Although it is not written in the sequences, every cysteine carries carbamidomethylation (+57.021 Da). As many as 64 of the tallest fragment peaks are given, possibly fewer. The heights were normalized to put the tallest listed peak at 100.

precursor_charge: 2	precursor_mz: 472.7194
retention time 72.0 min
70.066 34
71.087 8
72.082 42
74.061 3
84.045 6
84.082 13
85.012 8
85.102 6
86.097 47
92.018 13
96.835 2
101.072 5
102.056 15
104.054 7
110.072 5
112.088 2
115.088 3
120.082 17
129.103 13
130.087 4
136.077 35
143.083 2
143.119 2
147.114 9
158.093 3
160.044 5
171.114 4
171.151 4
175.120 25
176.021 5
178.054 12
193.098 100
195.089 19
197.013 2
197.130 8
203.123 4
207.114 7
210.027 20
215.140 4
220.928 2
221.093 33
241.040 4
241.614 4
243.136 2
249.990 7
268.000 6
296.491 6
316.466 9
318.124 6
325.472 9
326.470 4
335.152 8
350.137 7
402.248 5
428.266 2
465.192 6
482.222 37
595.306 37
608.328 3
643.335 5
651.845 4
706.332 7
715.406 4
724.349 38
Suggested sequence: GYEIFCR
Confidence in the match: 0.99
Monoisotopic mass: 943.4222 Da
Precursor error: +2.2 ppm
Share of listed intensity explained: 56%
Cleavages seen: 5 of 6
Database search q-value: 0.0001
Measured neutral mass: 943.424 Da
Order taken from the database: G1-Y2
Fragment ions:
ion	m/z
E-18 immonium	84.045
L/I immonium	86.097
E immonium	102.056
R-17 immonium	112.088
F immonium	120.082
Y immonium	136.077
y1-17	158.093
y1	175.120
a2	193.098
EI-28 internal	215.140
b2	221.093
EI internal	243.136
y2-17	318.124
y2	335.152
b3	350.137
y3-17	465.192
y3	482.222
y4	595.306
y5-18	706.332
y5	724.349

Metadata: The protein sample was treated with trypsin for digestion. Data were collected on Q Exactive.